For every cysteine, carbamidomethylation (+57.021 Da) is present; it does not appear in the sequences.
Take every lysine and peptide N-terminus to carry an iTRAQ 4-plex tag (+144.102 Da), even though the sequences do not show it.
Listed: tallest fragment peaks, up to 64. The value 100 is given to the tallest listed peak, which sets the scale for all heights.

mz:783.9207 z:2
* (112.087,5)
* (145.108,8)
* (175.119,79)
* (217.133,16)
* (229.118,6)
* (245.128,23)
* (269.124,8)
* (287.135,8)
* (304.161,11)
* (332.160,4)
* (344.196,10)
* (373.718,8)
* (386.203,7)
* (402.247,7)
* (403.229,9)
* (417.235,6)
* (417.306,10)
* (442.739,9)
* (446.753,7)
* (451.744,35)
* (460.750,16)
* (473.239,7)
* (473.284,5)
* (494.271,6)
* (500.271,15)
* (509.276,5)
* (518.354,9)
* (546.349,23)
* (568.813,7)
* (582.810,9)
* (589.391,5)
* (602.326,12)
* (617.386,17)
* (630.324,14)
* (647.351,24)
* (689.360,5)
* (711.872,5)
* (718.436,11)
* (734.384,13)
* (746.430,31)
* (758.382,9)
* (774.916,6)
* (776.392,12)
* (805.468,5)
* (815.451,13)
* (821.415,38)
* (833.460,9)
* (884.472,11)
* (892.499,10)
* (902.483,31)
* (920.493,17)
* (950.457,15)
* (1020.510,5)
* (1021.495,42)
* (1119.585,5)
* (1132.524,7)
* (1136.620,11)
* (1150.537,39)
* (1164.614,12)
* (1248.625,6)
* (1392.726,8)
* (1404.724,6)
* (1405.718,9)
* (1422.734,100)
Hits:
- KEAESSPFVER | firm, 99%
Formula: C63[13C]6H111N17[15N]2O22
Calculated monoisotopic mass: 1565.8293 Da
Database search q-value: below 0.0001
Protein: Endoplasmin (Hsp90b1, P08113)
Species: Mus musculus
Annotation: y1 175.119, y2 304.161, y3 403.229, y5 647.351, y6 734.384, y7 821.415, y8 950.457, y9 1021.495, y10 1150.537, b1 417.306, b2 546.349, b3 617.386, b4 746.430, b5 833.460, b5^2 417.235, b6 920.493, b6^2 460.750, b7^2 509.276, b8 1164.614, b8^2 582.810, b10 1392.726, y2-NH3 287.135, y3-NH3 386.203, y5-NH3 630.324, y10-H2O 1132.524, b5-H2O 815.451, b6-H2O 902.483, b6-H2O^2 451.744, b7-H2O^2 500.271, a2 518.354, a3 589.391, a4 718.436, a5 805.468, a6 892.499, a8 1136.620, precursor-H2O^2 774.916, int(PF-CO) 217.133, int(VE) 229.118, int(PF) 245.128, int(SPF) 332.160, int(PFV) 344.196, int(PFVE) 473.239, imm R-NH3 112.087, tag ion 145.108

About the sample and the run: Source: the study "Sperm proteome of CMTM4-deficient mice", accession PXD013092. The sample analysed here came from Mus musculus. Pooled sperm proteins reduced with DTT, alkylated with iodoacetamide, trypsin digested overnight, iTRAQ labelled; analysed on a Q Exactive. Sample details: material: sperm; itraq mix: Cmtm4 knockout and wild type. The proteins underwent trypsin digestion. Instrument: Q Exactive.